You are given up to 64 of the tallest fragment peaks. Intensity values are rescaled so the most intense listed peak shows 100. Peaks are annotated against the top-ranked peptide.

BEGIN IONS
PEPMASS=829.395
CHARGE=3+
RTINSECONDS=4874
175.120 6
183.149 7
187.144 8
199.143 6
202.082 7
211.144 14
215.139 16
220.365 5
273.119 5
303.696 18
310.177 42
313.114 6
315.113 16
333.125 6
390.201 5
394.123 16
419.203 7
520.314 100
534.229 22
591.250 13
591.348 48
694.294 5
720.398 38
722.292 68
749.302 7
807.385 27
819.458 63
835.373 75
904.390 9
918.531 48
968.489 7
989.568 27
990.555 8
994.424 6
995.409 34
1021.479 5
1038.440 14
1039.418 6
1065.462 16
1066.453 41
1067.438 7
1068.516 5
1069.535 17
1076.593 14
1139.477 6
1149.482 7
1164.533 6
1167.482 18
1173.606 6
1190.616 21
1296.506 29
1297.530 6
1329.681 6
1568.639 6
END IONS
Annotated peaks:
310.177 → y2 +YK
520.314 → y4 +PI
591.348 → y5 +A
720.398 → y6 +E
819.458 → y7 +V
918.531 → y8 +V
989.568 → y9 +A
1076.593 → y10 +S
419.203 → b3 +RFD
534.229 → b4 +N(+0.98)
591.250 → b5 +G
722.292 → b6 +M
835.373 → b7 +I
995.409 → b8 +C(+57.02)
1066.453 → b9 +A
1167.482 → b10 +T
749.302 → b13++ +ENS
1568.639 → b14 +A
1173.606 → y11-NH3
1149.482 → b10-H2O
694.294 → a6
807.385 → a7
1038.440 → a9
183.149 → internal PI-CO
199.143 → internal VV
202.082 → internal NS
211.144 → internal PI
273.119 → internal NSA
Peptide: RFDN(+0.98)GMIC(+57.02)ATENSAVVEAPIYK (0.98)
PTMs: deamidation on N4 and carbamidomethylation on C8; Formula: C107H168N28O36S2; Matched intensity: 75%; Bond coverage: 16 of 21; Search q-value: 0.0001; Source protein: Aldehyde-alcohol dehydrogenase (adhE, A0AAX1K2M4); Location: 250-271; Neutral mass: 2485.163 Da; Residues the ladder does not order: R1-D3, E11-N12, P19-I20, Y21-K22

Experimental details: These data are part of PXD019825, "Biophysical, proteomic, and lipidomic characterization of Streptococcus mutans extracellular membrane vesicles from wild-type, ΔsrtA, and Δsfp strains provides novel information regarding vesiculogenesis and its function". The sample originates from Streptococcus mutans serotype C. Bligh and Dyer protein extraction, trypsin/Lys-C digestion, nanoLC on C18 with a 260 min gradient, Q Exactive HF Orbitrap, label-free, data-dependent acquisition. Sample conditions: material: cytoplasmic membrane; medium: Terleckyj defined medium; genotype: sfp deletion. Protein digestion was performed with trypsin. Acquisition was done on Q Exactive HF.